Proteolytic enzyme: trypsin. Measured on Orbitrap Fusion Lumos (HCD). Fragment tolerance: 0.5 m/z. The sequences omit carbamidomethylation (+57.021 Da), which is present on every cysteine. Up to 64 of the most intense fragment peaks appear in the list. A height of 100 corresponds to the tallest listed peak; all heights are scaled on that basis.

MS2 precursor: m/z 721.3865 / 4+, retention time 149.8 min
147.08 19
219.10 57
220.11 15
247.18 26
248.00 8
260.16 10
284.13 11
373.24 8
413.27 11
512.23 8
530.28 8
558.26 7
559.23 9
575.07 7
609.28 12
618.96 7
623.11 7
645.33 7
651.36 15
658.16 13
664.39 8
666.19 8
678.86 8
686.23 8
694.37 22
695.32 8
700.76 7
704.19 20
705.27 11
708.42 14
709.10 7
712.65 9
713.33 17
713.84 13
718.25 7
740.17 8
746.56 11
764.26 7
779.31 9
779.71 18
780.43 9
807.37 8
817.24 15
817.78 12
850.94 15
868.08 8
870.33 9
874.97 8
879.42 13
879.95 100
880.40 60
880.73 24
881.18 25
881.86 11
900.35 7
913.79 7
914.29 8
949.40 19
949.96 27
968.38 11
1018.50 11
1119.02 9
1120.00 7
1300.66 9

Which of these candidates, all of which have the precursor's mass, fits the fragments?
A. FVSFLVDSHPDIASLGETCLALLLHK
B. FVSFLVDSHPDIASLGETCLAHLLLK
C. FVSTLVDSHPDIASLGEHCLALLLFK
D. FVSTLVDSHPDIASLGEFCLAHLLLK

Option D: FVSTLVDSHPDIASLGEFCLAHLLLK.

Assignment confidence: 0.99
Peak labels: y_1 (147.08), y_2 (260.16), y_3 (373.24), y_6 (694.37), y_7 (807.37), y_11 (1300.66), y_16^2+ (900.35), y_18^3+ (678.86), y_20^2+ (1119.02), y_21^3+ (779.31), y_24^3+ (879.95), b_2 (247.18), b_5-18 (530.28), b_9-18 (968.38), a_2 (219.10), y_6 isotope (695.32)